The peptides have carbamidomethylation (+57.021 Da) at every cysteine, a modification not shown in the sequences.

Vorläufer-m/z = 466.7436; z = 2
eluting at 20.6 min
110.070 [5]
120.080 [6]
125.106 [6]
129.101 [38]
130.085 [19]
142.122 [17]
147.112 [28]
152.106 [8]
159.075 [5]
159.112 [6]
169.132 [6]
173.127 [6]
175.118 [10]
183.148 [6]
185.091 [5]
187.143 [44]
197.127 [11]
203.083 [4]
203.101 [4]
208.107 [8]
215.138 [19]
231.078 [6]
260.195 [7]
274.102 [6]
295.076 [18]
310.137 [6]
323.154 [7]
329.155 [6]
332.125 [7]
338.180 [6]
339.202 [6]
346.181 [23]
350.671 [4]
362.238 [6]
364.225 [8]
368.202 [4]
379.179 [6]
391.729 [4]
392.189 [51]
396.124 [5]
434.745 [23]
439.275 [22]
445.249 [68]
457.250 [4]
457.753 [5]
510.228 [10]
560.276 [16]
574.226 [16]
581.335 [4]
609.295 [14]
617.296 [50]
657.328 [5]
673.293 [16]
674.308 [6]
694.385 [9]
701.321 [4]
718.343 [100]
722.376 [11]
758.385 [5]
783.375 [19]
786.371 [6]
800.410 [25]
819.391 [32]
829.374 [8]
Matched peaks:
159.075,internal-TG
175.118,y1
185.091,internal-TT-H2O
187.143,a2
197.127,b2-H2O
203.101,internal-TT
215.138,b2
274.102,internal-TGD
329.155,y3-NH3
346.181,y3
350.671,y7-H2O^2
445.249,y4
560.276,y5
617.296,y6
701.321,y7-NH3
718.343,y7
819.391,y8
Top hit: LTTGDVGNR [probable]
Formula: C37H65N13O15
Calculated mass: 931.4723 Da
Error: +0.4 ppm
Share of listed intensity explained: 44%
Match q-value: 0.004
Protein match: alpha-L-rhamnosidase (Fjoh_4085, A5FCH3)
Location: 745-753
Taxon: Flavobacterium johnsoniae
Measured neutral mass: 931.473 Da
Residues whose order the peaks leave open: G7-N8

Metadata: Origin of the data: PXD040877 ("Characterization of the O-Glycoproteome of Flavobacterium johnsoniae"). The biological source of the sample is Flavobacterium johnsoniae UW101. Experimental condition: strain: UW101; material: soluble fraction; extract: SDS-PAGE gel bands, trypsin digest. The digestion used trypsin. Measurements were performed with Orbitrap Fusion Lumos as the instrument.